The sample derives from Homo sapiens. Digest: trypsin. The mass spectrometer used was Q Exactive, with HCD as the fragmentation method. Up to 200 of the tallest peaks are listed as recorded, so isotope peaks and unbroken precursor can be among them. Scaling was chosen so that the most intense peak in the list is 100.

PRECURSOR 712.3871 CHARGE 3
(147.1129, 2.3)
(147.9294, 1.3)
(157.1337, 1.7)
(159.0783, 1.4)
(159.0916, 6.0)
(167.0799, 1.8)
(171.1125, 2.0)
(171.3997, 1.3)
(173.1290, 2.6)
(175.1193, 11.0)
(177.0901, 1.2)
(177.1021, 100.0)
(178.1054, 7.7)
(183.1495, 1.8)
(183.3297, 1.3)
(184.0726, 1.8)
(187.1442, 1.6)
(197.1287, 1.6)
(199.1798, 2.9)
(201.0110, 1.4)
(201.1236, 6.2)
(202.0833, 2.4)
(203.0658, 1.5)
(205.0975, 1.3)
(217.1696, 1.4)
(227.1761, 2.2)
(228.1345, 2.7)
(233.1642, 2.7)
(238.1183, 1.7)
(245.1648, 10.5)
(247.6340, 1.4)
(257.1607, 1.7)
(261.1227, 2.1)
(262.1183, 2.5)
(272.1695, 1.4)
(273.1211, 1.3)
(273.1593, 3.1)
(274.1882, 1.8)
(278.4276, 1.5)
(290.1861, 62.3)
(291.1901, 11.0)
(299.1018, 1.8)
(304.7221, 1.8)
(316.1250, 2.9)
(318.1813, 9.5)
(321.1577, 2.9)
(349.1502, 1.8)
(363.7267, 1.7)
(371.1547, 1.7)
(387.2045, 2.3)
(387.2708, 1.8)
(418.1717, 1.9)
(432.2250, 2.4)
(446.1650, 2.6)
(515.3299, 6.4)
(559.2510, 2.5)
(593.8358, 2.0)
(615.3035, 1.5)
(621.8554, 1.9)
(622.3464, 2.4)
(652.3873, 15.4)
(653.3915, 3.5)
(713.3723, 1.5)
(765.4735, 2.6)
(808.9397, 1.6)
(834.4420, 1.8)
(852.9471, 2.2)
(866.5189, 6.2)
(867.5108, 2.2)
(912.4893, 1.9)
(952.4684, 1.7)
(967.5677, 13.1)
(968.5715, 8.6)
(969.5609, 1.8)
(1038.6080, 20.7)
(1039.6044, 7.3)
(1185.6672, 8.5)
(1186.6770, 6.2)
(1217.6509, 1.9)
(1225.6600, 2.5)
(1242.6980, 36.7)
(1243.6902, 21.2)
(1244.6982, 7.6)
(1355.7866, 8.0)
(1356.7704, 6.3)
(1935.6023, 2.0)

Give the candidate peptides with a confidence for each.
  [Carbamidomethyl]-FLNSGGFIGFATTIHQIVR (prob. 0.90)

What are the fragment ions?
y1+ = 175.1193 | y2+ = 274.1882 | y3+ = 387.2708 | y4+ = 515.3299 | y5+ = 652.3873 | y6+ = 765.4735 | y7+ = 866.5189 | y8+ = 967.5677 | y9+ = 1038.6080 | y10+ = 1185.6672 | y11+ = 1242.6980 | y11++ = 621.8554 | y12+ = 1355.7866 | y15++ = 808.9397 | b1+ = 205.0975 | b2+ = 318.1813 | b3+ = 432.2250 | y2-NH3+ = 257.1607 | y11-NH3+ = 1225.6600 | b5-NH3+ = 559.2510 | a1+ = 177.1021 | a2+ = 290.1861 | int(IG) = 171.1125 | int(NS-H2O) = 184.0726 | int(NS) = 202.0833 | int(LN) = 228.1345 | int(GGF) = 262.1183 | int(NSGG) = 316.1250 | int(SGGF) = 349.1502 | a1+ 13C = 178.1054 | a2+ 13C = 291.1901 | y5+ 13C = 653.3915 | y8+ 13C = 968.5715 | y9+ 13C = 1039.6044 | y10+ 13C = 1186.6770

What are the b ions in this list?
b1, b2 and b3.

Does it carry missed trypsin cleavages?
Count: 0.

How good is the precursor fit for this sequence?
We calculate m/z 712.3847, so the error is +3.3 ppm.